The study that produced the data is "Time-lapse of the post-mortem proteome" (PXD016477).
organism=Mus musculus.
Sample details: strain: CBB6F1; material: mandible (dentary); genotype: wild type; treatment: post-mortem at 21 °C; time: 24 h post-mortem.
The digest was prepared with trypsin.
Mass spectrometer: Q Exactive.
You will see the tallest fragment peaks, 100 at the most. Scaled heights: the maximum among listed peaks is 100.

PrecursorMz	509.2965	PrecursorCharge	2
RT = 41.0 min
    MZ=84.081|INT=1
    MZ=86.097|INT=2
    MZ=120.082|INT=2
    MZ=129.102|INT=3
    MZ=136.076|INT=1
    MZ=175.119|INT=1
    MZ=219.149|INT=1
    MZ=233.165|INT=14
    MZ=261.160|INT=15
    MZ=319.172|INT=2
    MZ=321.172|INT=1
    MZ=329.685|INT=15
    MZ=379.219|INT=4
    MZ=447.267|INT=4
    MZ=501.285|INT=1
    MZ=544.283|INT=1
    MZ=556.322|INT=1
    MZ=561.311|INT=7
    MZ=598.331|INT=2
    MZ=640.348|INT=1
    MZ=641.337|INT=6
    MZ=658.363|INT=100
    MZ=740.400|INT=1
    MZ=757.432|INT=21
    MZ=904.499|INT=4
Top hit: IFVPNKGSR
Certainty: 99%
Modified residues: none
Elemental formula: C46H76N14O12
Precursor mass error: +1.7 ppm
Backbone bonds with an ion: 7 of 8
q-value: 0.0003
Labelled peaks: 658.363: y6 | 757.432: y7 | 329.685: y6++ | 261.160: b2 | 233.165: a2 | 561.311: y5 | 641.337: y6-NH3 | 447.267: y4 | 379.219: y7++ | 904.499: y8 | 86.097: imm. L/I | 120.082: imm. F | 319.172: y3 | 175.119: y1 | 544.283: y5-NH3 | 640.348: y6-H2O | 740.400: y7-NH3 | 321.172: y6-NH3++ | 84.081: imm. K-NH3